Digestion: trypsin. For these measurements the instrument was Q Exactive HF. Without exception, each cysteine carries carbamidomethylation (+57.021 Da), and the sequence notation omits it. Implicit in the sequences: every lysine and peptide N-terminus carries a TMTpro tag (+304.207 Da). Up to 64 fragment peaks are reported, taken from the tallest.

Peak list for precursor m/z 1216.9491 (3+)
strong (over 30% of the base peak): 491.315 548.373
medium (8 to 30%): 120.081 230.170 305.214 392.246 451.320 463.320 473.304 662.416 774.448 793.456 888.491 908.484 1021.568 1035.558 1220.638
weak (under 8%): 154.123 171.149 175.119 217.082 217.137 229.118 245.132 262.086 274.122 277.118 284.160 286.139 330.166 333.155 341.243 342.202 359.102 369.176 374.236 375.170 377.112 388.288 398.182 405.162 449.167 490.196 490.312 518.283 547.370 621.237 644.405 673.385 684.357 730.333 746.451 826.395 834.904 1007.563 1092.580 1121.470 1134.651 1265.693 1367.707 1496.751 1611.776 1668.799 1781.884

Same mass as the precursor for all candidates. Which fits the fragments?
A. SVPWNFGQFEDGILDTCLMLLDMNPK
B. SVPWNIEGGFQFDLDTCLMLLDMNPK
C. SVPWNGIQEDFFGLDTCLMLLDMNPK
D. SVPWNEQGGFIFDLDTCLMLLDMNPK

A, i.e. SVPWNFGQFEDGILDTCLMLLDMNPK. Number of matched b and y ions: 20 for A, 13 for B, 13 for C and 13 for D.

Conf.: 99%
Annotation: 120.08 [imm(F)] | 217.08 [DT internal] | 217.14 [LM-CO internal] | 229.12 [LD internal] | 245.13 [LM internal] | 262.09 [TC internal] | 274.12 [CL internal] | 277.12 [FE internal] | 286.14 [DGI internal] | 305.21 [whole tag] | 330.17 [LDT internal] | 333.16 [FGQ internal] | 342.20 [ILD internal] | 359.10 [DTC-H2O internal] | 375.17 [TCL internal] | 377.11 [DTC internal] | 392.25 [b1] | 398.18 [PWN internal] | 405.16 [CLM internal] | 449.17 [FEDG internal] | 451.32 [y1] | 463.32 [a2] | 473.30 [b2-H2O] | 490.20 [LDTC internal] | 491.32 [b2] | 548.37 [y2] | 644.41 [y3-H2O] | 662.42 [y3] | 730.33 [PWNFGQ internal] | 746.45 [a4] | 774.45 [b4] | 793.46 [y4] | 888.49 [b5] | 908.48 [y5] | 1007.56 [a6] | 1021.57 [y6] | 1035.56 [b6] | 1092.58 [b7] | 1134.65 [y7] | 1220.64 [b8] | 1265.69 [y8] | 1367.71 [b9] | 1496.75 [b10] | 1611.78 [b11] | 1668.80 [b12] | 1781.88 [b13]